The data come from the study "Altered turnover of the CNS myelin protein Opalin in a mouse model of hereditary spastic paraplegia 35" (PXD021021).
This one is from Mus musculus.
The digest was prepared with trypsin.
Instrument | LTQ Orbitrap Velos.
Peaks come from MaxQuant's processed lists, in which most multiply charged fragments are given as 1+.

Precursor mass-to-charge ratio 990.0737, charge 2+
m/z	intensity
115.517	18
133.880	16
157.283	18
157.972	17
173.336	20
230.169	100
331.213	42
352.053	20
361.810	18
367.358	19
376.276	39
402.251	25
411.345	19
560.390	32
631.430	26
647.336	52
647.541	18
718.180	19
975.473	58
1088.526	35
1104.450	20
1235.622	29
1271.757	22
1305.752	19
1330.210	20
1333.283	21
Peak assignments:
376.276 → y(1) +K[TMT6plex]
560.390 → y(3) +IA
631.430 → y(4) +A
331.213 → b(1) +[TMT6plex]-T
402.251 → b(2) +A
647.336 → b(4) +MN
975.473 → b(7) +VND
1235.622 → b(9) +LF
230.169 → tag ion
Peptide: [TMT6plex]-TAMNVNDLFLAIAK[TMT6plex]
ID confidence: 99%
Mods: a TMT 6/10/11-plex tag on the N-terminus and a TMT 6/10/11-plex tag on K14
Elemental formula: C84[13C]8H153N19[15N]2O24S
Precursor error: +0.1 ppm
Explained intensity: 54%
Bond coverage: 8 of 13
Protein: Ras-related protein Rab-5B (Rab5b, P61021)
Measured neutral mass: 1978.133 Da